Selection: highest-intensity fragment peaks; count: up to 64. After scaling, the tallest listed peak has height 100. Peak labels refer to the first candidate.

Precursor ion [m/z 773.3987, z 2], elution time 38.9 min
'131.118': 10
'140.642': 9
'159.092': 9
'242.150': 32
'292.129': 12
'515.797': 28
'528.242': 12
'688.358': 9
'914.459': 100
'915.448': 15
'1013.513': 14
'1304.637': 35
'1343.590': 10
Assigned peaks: 688.358: y6, 914.459: y8 +PE, 1013.513: y9 +V, 1304.637: y12 +YGA, 242.150: b2 +IQ, 292.129: internal QY
Proposed sequence: IQYGAVPEPSDTLR, 90%
Modifications: none; Molecular formula: C68H108N18O23; Theoretical neutral mass: 1544.7835 Da; Mass error: -0.4 ppm; Backbone bonds with an ion: 4 of 13; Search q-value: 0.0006

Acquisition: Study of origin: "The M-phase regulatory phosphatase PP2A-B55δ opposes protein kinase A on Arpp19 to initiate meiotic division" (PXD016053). The sample was sourced from Xenopus laevis. Enzyme used for proteolysis: trypsin. Measured on Q Exactive Plus.